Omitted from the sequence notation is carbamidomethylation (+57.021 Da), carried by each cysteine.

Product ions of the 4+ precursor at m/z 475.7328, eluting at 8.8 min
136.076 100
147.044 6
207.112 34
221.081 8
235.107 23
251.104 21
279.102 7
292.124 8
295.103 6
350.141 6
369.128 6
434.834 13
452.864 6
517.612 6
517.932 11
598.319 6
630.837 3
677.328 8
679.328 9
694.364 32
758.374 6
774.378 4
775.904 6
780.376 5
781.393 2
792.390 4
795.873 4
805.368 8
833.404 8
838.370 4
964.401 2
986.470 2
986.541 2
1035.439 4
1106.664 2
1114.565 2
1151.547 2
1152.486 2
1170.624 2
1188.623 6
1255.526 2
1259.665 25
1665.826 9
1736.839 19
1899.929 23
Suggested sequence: YADYQAEREEELKQK (very strong, 99%)
Mass error: +0.6 ppm
Intensity explained: 58%
Cleavages seen: 7 of 14
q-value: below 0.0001
Neutral mass: 1898.902 Da
Residues whose order the peaks leave open: E7-E10, E11-K15
Peak assignments: Imm-Y 136.08, a2 207.11, b2 235.11, b3 350.14, y11^2 694.36, y12^2 775.90, y13^2 833.40, y9-H2O 1170.62, y9 1188.62, b10 1255.53, y10 1259.67, y13 1665.83, y14 1736.84

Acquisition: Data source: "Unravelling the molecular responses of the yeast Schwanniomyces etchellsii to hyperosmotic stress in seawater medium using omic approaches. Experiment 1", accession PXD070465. Recorded for this sample: organism: Schwanniomyces etchellsii; strain: CECT 11406; material: yeast cells. The peptides come from proteins digested with trypsin. Instrument of acquisition: TripleTOF 6600+.